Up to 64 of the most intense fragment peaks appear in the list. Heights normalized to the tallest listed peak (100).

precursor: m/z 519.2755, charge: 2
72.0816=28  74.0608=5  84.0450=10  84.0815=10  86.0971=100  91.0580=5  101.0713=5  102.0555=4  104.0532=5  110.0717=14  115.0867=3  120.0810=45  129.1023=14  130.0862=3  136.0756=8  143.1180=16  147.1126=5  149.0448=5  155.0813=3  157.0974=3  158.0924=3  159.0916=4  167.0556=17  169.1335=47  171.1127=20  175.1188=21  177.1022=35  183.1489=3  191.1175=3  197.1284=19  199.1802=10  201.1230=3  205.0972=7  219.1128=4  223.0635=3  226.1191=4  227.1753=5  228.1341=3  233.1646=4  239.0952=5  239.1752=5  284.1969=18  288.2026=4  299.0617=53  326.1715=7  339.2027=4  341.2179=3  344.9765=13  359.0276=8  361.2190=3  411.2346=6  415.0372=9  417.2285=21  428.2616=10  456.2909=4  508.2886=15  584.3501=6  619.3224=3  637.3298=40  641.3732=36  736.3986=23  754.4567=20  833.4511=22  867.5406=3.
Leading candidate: GFPVEFSVR
Match confidence: 0.99
Lower-ranked matches: none in contention
Chemical formula: C49H72N12O13
Monoisotopic mass: 1036.5342 Da
Mass error: +2.2 ppm
Explained intensity: 34%
Cleavages seen: 6 of 8
From protein: Efflux transporter, AcrB/AcrD/AcrF family, inner membrane component (MXAN_3903, Q1D5J0)
Protein positions: 657-665
Peaks accounted for: 120.0810 [imm(F)]; 637.3298 [y(5)]; 177.1022 [a(2)]; 72.0816 [imm(V)]; 736.3986 [y(6)]; 833.4511 [y(7)]; 175.1188 [y(1)]; 417.2285 [y(7)(2+)]; 508.2886 [y(4)]; 84.0450 [imm(E-H2O)]; 326.1715 [int. PVE]; 205.0972 [b(2)]; 102.0555 [imm(E)]; 619.3224 [y(5)-H2O]; 361.2190 [y(3)]; 158.0924 [y(1)-NH3]
Probably co-isolated: GILLGGVPGVR, charge 2, m/z 519.33; its peaks: 171.1127 [b(2)]; 284.1969 [b(3)]; 428.2616 [y(4)]; 584.3501 [y(6)]; 641.3732 [y(7)]; 754.4567 [y(8)]; 867.5406 [y(9)]

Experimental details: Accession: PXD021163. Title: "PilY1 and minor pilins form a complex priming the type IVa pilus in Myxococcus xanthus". Species of origin: Myxococcus xanthus DK 1622. Protease: trypsin. The instrument in this experiment was Q Exactive.